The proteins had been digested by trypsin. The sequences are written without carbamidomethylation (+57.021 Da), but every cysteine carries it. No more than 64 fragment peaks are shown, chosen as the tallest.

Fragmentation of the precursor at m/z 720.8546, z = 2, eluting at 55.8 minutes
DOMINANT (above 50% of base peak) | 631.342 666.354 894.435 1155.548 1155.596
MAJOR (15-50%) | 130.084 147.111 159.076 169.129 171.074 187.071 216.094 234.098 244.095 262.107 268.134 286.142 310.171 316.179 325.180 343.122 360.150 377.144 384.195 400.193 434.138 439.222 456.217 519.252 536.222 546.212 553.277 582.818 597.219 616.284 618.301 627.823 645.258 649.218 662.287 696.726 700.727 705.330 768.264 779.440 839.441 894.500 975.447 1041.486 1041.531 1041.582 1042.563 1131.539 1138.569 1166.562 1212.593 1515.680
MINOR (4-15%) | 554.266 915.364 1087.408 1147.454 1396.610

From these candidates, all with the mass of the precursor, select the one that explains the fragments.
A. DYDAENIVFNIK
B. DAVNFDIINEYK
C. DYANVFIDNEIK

Choice B (DAVNFDIINEYK). Matching the b and y ions to the spectrum gives 1 for A, 12 for B and 2 for C.

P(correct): 0.99
Interpreted peaks: {"130.08": "y1-NH3", "147.11": "y1", "159.08": "a2", "187.07": "b2", "268.13": "b3-H2O", "286.14": "b3", "310.17": "y2", "439.22": "y3", "627.82": "y10 2+", "645.26": "b6-NH3", "662.29": "b6", "666.35": "y5", "779.44": "y6", "1041.53": "y8", "1131.54": "b10", "1138.57": "y9-NH3", "1155.55": "y9"}